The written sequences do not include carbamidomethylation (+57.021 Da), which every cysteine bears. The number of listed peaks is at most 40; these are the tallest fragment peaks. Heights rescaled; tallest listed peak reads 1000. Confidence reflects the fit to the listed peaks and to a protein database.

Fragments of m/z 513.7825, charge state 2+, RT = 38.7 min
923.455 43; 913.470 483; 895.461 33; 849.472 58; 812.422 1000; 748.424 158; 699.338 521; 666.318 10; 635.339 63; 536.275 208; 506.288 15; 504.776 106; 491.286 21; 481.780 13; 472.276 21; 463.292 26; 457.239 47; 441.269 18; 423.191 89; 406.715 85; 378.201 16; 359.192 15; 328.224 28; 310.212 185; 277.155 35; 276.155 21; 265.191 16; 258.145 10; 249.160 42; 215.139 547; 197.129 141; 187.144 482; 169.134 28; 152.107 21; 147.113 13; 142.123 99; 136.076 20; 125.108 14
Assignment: ITLYLM(ox)EK
How sure: 99%
Alternatives: nothing close
Modified residues: oxidation on M6
Error: +3.6 ppm
Explained intensity: 94%
Backbone bonds with an ion: 7 of 7
Order taken from the database: none
Labelled peaks: 147.113 [y1+] | 276.155 [y2+] | 423.191 [y3+] | 536.275 [y4+] | 699.338 [y5+] | 812.422 [y6+] | 406.715 [y6++] | 913.470 [y7+] | 457.239 [y7++] | 215.139 [b2+] | 328.224 [b3+] | 491.286 [b4+] | 258.145 [y2-H2O+] | 359.192 [y3-CH4SO+] | 472.276 [y4-CH4SO+] | 635.339 [y5-CH4SO+] | 748.424 [y6-CH4SO+] | 849.472 [y7-CH4SO+] | 895.461 [y7-H2O+] | 197.129 [b2-H2O+] | 310.212 [b3-H2O+] | 187.144 [a2+] | 463.292 [a4+] | 481.780 [p-CH4SO++] | 504.776 [p-H2O++] | 249.160 [LY-CO internal] | 277.155 [LY internal] | 378.201 [TLY internal] | 136.076 [imm. Y]

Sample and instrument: Sample organism: Homo sapiens. Protein cleavage by trypsin. How were the ions fragmented? By HCD.